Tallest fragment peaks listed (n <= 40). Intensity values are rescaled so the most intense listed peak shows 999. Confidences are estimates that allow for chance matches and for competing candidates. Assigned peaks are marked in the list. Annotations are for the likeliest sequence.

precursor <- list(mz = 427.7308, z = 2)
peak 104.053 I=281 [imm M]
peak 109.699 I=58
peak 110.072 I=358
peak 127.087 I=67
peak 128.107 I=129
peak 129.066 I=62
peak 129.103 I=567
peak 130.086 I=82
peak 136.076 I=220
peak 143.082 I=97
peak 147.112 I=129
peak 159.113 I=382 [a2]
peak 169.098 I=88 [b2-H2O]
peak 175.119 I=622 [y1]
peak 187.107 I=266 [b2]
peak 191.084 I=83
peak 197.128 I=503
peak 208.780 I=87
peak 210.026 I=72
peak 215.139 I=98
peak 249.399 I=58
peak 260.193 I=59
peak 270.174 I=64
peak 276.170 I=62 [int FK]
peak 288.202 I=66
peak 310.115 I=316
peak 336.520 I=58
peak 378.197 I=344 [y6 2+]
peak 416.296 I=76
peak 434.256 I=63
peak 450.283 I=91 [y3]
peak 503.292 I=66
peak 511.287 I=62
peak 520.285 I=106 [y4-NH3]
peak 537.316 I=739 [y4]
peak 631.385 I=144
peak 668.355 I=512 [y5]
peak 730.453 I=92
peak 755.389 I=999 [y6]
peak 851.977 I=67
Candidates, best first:
1. VSMSFKR (0.98)
Molecular formula: C37H63N11O10S; Monoisotopic mass: 853.4480 Da; Share of listed intensity explained: 54%; Backbone bonds with an ion: 5 of 6; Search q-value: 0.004; Source protein: Lysosomal-associated transmembrane protein 4A (LAPTM4A, Q15012); Organism: Homo sapiens

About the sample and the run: The sample was sourced from Homo sapiens. Digestion was done with trypsin. Acquisition was done on Q Exactive HF.